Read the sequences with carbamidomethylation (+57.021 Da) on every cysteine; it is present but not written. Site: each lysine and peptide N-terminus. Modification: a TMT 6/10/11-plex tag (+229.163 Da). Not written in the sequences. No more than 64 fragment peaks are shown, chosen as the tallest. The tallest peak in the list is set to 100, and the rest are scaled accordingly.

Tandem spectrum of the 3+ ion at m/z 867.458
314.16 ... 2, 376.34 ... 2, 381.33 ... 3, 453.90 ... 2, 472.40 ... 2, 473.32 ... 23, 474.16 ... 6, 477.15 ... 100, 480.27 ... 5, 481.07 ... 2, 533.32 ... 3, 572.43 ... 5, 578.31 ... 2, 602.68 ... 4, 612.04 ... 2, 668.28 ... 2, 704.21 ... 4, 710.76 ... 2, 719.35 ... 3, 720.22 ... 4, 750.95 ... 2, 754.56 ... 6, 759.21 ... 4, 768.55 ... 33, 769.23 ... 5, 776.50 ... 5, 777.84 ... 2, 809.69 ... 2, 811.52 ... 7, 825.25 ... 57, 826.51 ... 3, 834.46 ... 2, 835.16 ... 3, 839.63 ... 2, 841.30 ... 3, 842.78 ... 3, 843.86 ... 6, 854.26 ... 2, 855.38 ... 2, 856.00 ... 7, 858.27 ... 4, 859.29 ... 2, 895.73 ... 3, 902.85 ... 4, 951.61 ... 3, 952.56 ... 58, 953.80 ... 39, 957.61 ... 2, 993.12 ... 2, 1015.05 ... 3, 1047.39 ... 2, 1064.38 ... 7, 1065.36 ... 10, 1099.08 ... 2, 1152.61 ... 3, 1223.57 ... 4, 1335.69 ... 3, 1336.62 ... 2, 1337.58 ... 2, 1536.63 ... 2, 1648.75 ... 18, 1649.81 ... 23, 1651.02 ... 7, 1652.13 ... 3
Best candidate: NEPTT[Phospho]PSWLAEIPPWVPK
ID confidence: 60%
Close rivals: NEPT[Phospho]TPSWLAEIPPWVPK, probability 35%
Protein: Microtubule-associated protein 1A (Map1a, Q9QYR6)
Residues: 1802-1819
Precursor neutral mass: 2599.352 Da
Assigned peaks, taking the likeliest candidate:
* 473.32 = y2
* 474.16 = y2 iso1
* 477.15 = y6²⁺
* 533.32 = y7²⁺
* 572.43 = y3
* 668.28 = b9²⁺
* 719.35 = b11-H3PO4²⁺
* 768.55 = b11²⁺
* 825.25 = b12²⁺
* 826.51 = y12²⁺
* 952.56 = y6
* 1335.69 = b9
* 1336.62 = b9 iso1
* 1648.75 = b12

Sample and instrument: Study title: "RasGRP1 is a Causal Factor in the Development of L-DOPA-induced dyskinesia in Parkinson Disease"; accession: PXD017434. Sampled organism(s): Mus musculus. Digest: trypsin. MS/MS on Orbitrap Fusion, fragmentation by CID. Fragment tolerance: 0.5 m/z.